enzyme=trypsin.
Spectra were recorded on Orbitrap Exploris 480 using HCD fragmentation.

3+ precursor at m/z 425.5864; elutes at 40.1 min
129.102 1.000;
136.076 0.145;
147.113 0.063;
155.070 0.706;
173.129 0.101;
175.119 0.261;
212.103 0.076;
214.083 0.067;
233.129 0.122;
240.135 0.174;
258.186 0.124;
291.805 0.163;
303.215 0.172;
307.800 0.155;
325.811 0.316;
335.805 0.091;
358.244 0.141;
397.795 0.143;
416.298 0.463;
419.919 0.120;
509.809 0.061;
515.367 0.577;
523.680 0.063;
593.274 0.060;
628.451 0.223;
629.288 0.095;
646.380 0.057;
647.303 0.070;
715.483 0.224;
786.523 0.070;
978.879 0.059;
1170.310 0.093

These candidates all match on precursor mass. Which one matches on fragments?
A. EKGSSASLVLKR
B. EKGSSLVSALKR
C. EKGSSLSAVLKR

Pick A, EKGSSASLVLKR. Totals of matched b and y ions: 10 for A, 4 for B and 6 for C.

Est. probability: 99%
Fragment matches:
m/z 175.119: y1
m/z 240.135: b2-H2O
m/z 258.186: y4²⁺
m/z 303.215: y2
m/z 358.244: y6²⁺
m/z 416.298: y3
m/z 515.367: y4
m/z 628.451: y5
m/z 629.288: b7-H2O
m/z 647.303: b7
m/z 715.483: y6
m/z 786.523: y7